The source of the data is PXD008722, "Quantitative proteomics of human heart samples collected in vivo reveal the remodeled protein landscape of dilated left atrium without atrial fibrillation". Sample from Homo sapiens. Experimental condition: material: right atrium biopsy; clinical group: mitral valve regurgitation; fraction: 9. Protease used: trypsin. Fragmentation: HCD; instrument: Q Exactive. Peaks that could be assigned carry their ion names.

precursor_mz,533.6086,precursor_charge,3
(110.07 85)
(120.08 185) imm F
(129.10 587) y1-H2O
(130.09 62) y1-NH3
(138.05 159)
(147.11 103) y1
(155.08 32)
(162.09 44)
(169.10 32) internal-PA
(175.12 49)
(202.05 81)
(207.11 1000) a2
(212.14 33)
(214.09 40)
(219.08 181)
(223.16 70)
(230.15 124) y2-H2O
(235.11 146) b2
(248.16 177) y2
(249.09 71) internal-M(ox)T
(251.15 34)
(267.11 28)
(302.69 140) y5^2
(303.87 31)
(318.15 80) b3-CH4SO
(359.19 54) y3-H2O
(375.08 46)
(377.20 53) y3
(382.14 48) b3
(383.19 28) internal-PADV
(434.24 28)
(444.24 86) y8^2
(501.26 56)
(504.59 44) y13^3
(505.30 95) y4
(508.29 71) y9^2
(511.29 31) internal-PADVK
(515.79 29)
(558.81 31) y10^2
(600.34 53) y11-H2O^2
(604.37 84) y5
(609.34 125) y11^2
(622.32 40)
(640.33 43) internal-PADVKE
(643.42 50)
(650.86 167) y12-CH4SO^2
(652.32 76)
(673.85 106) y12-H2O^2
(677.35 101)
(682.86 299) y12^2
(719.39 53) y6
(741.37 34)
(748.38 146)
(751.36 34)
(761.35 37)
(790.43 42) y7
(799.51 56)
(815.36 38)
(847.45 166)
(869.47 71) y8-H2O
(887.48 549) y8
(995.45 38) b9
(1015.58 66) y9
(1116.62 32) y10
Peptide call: SFM(ox)TTKPADVKETK
Confidence: almost certain, 99%
Modified residues: oxidation on M3
Molecular formula: C69H115N17O24S
Calculated monoisotopic mass: 1597.8022 Da
Precursor mass error: +1.1 ppm
Species: Homo sapiens